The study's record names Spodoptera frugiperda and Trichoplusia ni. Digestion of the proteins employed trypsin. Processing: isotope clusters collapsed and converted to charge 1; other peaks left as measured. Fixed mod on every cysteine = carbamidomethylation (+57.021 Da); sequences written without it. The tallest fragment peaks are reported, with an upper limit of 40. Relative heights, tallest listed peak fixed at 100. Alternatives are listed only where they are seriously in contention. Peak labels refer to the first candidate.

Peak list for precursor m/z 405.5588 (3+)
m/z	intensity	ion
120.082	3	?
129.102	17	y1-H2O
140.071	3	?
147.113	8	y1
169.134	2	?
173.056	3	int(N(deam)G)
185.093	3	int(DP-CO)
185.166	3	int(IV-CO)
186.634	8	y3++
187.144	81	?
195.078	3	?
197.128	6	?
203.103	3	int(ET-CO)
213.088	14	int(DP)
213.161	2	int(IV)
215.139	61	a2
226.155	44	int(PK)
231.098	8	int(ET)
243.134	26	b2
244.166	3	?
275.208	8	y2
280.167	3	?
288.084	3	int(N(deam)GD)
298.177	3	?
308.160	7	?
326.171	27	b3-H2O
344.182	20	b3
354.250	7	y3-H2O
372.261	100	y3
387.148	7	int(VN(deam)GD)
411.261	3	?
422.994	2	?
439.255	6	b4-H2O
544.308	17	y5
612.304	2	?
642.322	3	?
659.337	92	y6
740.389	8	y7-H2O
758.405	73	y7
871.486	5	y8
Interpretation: IETIVN(deam)GDPKK
How sure: almost certain, 99%
PTMs: deamidation on N6 | Elemental formula: C53H91N13O19 | Precursor error: -0.7 ppm | Explained intensity: 82% | Bond coverage: 8 of 10 | Protein match: Clustered mitochondria protein homolog (LOC113499022, A0A7E5W4F5) | Protein positions: 169-179 | Organism: Trichoplusia ni | Neutral mass: 1213.655 Da